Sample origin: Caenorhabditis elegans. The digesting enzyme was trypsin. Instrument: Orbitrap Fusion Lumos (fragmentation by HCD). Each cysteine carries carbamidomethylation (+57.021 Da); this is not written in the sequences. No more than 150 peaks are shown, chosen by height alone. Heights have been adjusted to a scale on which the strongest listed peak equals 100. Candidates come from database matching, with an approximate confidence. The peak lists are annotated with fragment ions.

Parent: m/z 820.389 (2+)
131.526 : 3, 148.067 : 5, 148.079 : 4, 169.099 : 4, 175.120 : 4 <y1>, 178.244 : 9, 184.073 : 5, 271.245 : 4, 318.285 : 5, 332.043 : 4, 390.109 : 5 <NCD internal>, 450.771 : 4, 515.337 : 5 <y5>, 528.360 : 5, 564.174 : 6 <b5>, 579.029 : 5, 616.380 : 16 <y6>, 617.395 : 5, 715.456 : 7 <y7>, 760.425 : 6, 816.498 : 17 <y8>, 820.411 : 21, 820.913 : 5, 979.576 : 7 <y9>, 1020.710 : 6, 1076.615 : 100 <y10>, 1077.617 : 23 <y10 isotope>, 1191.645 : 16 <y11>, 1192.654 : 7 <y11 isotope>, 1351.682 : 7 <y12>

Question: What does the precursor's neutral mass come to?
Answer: Neutral mass: 1638.763 Da; formula: (m/z − 1.00728) × 2.

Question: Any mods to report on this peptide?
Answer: No.

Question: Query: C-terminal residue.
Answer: Arginine, written R.

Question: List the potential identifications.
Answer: SSNCDPYTVTGALVR - firm

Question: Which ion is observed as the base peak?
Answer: The peak at m/z 1076.615 is y10: the last 10 residues (PYTVTGALVR), charge 1+.

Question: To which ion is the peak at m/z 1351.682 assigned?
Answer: The ion at m/z 1351.682 is y12, corresponding to the last 12 residues (CDPYTVTGALVR), charge 1+.

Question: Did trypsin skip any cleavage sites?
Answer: None present.